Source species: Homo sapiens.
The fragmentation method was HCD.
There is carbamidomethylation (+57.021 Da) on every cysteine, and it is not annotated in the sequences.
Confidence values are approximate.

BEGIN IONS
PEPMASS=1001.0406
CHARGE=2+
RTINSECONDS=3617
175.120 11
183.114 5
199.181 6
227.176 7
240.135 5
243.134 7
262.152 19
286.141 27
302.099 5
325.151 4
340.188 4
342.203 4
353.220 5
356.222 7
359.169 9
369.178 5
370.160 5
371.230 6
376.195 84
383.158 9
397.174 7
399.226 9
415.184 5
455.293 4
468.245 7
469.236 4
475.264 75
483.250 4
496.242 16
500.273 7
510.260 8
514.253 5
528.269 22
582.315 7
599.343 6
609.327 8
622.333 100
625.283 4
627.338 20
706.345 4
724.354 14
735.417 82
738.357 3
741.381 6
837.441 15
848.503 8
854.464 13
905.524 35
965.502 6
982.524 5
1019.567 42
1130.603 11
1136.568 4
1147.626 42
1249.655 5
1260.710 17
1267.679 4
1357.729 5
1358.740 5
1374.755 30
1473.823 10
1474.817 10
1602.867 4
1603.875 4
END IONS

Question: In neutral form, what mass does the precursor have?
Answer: In daltons, 2000.067, from (m/z − 1.00728) × 2.

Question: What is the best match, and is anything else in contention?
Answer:
1) GDLLEVNLQNGILFVNSR [confident, 99%]

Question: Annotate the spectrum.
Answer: 175.120 = y(1) | 262.152 = y(2) | 376.195 = y(3) | 475.264 = y(4) | 622.333 = y(5) | 735.417 = y(6) | 848.503 = y(7) | 905.524 = y(8) | 1019.567 = y(9) | 1147.626 = y(10) | 1260.710 = y(11) | 1374.755 = y(12) | 1473.823 = y(13) | 1602.867 = y(14) | 286.141 = b(3) | 399.226 = b(4) | 528.269 = b(5) | 627.338 = b(6) | 741.381 = b(7) | 854.464 = b(8) | 982.524 = b(9) | 359.169 = y(3)-NH3 | 1130.603 = y(10)-NH3 | 1357.729 = y(12)-NH3 | 510.260 = b(5)-H2O | 609.327 = b(6)-H2O | 724.354 = b(7)-NH3 | 837.441 = b(8)-NH3 | 965.502 = b(9)-NH3 | 1136.568 = b(11)-NH3 | 1249.655 = b(12)-NH3 | 371.230 = a(4) | 500.273 = a(5) | 599.343 = a(6) | 199.181 = LL-CO internal | 227.176 = LL internal | 243.134 = LE internal | 342.203 = DLL internal | 356.222 = LLE internal | 1358.740 = y(12)-NH3 iso1 | 1474.817 = y(13) iso1 | 1603.875 = y(14) iso1

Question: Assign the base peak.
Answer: m/z 622.333 is labelled y(5), which refers to the last 5 residues (FVNSR), charge 1+.

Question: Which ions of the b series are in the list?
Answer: b3, b4, b5, b6, b7, b8 and b9.